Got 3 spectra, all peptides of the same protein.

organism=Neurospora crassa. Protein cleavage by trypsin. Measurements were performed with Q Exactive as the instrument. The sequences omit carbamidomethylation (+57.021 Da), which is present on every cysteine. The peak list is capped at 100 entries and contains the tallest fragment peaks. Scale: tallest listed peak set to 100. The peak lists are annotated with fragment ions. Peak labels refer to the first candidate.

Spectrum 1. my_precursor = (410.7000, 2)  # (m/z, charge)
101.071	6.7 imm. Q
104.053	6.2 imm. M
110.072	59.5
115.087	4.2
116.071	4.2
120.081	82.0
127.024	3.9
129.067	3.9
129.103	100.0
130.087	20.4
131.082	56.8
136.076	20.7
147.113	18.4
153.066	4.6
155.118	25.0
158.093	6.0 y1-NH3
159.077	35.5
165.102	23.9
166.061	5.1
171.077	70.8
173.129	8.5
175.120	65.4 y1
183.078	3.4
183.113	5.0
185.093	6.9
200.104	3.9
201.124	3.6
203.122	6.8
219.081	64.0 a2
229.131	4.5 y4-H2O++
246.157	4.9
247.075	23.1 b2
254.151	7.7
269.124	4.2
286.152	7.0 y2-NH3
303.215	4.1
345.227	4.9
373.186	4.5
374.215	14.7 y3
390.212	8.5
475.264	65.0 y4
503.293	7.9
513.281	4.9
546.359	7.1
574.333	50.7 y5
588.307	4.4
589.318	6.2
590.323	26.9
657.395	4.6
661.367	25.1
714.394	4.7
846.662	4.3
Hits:
- DMVTAQR (fairly confident)

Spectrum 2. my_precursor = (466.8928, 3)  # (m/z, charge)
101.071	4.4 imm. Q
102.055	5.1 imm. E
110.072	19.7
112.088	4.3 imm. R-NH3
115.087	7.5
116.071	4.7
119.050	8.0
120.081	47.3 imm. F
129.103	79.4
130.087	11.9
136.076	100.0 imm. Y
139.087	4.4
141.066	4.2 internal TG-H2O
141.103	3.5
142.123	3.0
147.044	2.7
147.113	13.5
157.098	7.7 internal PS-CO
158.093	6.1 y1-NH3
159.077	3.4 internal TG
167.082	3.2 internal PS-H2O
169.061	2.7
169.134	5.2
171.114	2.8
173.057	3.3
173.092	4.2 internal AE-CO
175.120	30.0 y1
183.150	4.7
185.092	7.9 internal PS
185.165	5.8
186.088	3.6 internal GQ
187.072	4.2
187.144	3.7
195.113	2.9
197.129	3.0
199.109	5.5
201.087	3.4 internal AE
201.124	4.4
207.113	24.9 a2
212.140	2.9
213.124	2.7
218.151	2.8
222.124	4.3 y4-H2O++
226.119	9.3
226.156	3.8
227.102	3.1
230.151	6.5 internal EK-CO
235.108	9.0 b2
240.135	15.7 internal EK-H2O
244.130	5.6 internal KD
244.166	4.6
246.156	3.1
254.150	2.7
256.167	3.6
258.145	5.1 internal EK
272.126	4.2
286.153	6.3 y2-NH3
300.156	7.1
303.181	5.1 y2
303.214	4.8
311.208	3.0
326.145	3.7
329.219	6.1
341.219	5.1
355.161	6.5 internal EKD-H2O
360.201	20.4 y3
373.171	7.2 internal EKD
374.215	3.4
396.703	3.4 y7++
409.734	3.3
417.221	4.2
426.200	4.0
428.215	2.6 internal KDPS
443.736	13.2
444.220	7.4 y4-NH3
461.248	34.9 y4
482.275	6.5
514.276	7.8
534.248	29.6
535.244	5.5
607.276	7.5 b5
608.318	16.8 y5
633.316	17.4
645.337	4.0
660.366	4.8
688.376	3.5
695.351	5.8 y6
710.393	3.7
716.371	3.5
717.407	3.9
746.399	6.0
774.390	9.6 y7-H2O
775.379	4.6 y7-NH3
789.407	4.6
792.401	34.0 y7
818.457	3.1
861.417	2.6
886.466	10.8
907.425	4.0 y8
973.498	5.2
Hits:
- YAEKDPSFTGQR (confident)

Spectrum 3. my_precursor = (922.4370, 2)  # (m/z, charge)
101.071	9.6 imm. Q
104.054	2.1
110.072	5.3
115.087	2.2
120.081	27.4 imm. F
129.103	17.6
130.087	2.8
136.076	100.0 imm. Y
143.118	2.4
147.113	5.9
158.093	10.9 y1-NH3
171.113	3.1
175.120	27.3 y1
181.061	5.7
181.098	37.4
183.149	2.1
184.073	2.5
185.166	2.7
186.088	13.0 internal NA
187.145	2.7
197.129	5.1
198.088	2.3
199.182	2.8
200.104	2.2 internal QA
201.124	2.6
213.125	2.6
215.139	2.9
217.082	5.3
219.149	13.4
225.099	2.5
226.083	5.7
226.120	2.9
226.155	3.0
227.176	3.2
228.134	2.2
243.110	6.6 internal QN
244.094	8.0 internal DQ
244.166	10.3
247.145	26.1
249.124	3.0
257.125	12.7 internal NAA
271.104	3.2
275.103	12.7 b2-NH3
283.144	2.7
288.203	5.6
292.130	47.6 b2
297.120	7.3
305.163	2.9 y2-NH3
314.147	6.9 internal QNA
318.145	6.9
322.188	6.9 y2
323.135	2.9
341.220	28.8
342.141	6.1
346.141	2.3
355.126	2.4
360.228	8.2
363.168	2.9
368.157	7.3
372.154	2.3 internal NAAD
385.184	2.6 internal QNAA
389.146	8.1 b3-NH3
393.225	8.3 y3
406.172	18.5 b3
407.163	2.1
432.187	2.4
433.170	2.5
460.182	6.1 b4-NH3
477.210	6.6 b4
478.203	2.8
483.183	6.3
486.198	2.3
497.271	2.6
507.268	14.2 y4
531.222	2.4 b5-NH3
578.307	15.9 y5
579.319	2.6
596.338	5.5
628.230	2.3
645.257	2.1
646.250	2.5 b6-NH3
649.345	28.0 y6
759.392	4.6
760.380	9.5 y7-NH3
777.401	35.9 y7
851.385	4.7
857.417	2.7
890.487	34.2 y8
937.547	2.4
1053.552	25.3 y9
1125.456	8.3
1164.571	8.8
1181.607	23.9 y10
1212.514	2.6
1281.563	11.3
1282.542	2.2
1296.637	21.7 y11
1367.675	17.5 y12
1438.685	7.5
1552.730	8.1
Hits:
- YQNAADQYIQAANAFR (confident)

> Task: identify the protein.
Probable vesicular-fusion protein sec17 homolog (B1D1.150, Q9P6A5).

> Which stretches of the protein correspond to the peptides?
YQNAADQYIQAANAFR (33-48), DMVTAQR (214-220), YAEKDPSFTGQR (225-236).

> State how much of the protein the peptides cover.
Sequence coverage: 35/292 residues, 12%.